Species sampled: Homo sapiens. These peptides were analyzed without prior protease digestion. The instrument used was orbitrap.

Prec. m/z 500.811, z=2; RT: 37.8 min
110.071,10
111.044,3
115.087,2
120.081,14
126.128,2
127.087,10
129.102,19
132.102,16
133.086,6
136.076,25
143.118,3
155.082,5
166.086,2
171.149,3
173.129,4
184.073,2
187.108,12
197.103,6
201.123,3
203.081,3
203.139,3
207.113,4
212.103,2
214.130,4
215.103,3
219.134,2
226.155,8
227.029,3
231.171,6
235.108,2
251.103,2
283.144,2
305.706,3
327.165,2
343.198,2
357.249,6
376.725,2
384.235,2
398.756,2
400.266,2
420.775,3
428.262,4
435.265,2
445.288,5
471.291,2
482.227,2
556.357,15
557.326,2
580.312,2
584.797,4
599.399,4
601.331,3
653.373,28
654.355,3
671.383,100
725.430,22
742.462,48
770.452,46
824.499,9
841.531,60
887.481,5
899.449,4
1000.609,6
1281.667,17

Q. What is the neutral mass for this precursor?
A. 999.607 Da, from (m/z − 1.00728) × 2.

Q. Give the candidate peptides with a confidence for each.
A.
1) GRITKDVVL: very strong

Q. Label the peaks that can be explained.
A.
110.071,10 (unassigned)
111.044,3 (unassigned)
115.087,2 (unassigned)
120.081,14 (unassigned)
126.128,2 (unassigned)
127.087,10 (unassigned)
129.102,19 (unassigned)
132.102,16 (y1)
133.086,6 (unassigned)
136.076,25 (unassigned)
143.118,3 (unassigned)
155.082,5 (unassigned)
166.086,2 (unassigned)
171.149,3 (unassigned)
173.129,4 (unassigned)
184.073,2 (unassigned)
187.108,12 (unassigned)
197.103,6 (b2-NH3)
201.123,3 (unassigned)
203.081,3 (unassigned)
203.139,3 (unassigned)
207.113,4 (unassigned)
212.103,2 (unassigned)
214.130,4 (b2)
215.103,3 (unassigned)
219.134,2 (unassigned)
226.155,8 (unassigned)
227.029,3 (unassigned)
231.171,6 (y2)
235.108,2 (unassigned)
251.103,2 (unassigned)
283.144,2 (unassigned)
305.706,3 (unassigned)
327.165,2 (unassigned)
343.198,2 (KDV internal)
357.249,6 (unassigned)
376.725,2 (b7-H2O 2+)
384.235,2 (unassigned)
398.756,2 (unassigned)
400.266,2 (a4)
420.775,3 (unassigned)
428.262,4 (b4)
435.265,2 (b8 2+)
445.288,5 (unassigned)
471.291,2 (unassigned)
482.227,2 (unassigned)
556.357,15 (b5)
557.326,2 (unassigned)
580.312,2 (unassigned)
584.797,4 (unassigned)
599.399,4 (unassigned)
601.331,3 (unassigned)
653.373,28 (b6-H2O)
654.355,3 (b6-NH3)
671.383,100 (b6)
725.430,22 (unassigned)
742.462,48 (a7)
770.452,46 (b7)
824.499,9 (unassigned)
841.531,60 (unassigned)
887.481,5 (unassigned)
899.449,4 (unassigned)
1000.609,6 (precursor)
1281.667,17 (unassigned)

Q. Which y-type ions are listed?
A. y1 and y2.